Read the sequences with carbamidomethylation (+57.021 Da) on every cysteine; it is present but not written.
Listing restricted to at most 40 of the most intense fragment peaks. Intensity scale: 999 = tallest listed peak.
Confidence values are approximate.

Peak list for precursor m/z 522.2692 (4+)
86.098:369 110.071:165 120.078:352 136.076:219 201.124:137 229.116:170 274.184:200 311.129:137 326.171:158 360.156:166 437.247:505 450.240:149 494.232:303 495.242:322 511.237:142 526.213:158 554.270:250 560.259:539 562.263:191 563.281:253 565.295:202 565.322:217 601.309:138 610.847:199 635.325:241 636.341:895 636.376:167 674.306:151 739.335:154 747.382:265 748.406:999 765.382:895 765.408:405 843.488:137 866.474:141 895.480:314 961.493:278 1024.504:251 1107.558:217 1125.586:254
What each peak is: 274.18 is y2 +VR, 437.25 is y3 +Y, 565.30 is y4 +Q, 636.34 is y5 +A, 765.38 is y6 +E, 961.49 is y8 +PV, 601.31 is y15(3+), 635.33 is b6, 748.41 is b7 +L, 895.48 is b8 +F, 1024.50 is b9 +E, 1125.59 is b10 +T, 563.28 is b10(2+), 747.38 is y6-H2O, 1107.56 is b10-H2O, 554.27 is b10-H2O(2+), 201.12 is internal VE-CO, 229.12 is internal VE, 450.24 is internal VHVN, 86.10 is imm. L/I, 110.07 is imm. H, 120.08 is imm. F, 136.08 is imm. Y
Best match: NAVHVNLFETPVEAQYVR [99%]
PTMs: none | Mass error: -8.0 ppm | Matched intensity: 68% | Bond coverage: 11 of 17 | Species: Homo sapiens | Order not fixed by the main ion series: N1-V3, H4-N6, P11-V12, V17-R18

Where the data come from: This sample is of Homo sapiens origin. Sample conditions: strain: 201B7 induced pluripotent stem cell line (passage 32); material: cell lysate tryptic digest. Digestion protease: trypsin. These spectra were measured on TripleTOF 5600.